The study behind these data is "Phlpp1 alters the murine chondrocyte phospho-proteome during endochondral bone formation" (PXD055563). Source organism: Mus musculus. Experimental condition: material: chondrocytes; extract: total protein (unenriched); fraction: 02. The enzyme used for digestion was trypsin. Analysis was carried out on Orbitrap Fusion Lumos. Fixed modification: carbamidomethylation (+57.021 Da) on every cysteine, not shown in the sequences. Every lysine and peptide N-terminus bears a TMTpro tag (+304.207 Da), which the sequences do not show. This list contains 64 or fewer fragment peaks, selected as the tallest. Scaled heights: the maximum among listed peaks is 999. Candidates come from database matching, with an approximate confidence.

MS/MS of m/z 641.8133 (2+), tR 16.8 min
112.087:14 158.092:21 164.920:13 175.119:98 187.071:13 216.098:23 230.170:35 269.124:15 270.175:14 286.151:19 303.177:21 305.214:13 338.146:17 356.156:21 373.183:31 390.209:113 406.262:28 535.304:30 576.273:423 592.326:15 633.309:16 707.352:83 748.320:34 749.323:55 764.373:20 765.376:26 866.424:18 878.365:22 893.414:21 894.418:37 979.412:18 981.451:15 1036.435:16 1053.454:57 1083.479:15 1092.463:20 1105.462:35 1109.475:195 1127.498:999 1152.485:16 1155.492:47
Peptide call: TEGDGESQR
Match confidence: almost certain
Alternatives: none found
Explained intensity: 36%
Bonds covered: 8 of 8
Order taken from the database: none
Interpreted peaks:
175.119 → y1
303.177 → y2
390.209 → y3
576.273 → y5
748.320 → y7
406.262 → b1
535.304 → b2
592.326 → b3
707.352 → b4
764.373 → b5
893.414 → b6
158.092 → y1-NH3
286.151 → y2-NH3
373.183 → y3-NH3
112.087 → imm(R-NH3)
305.214 → intact tag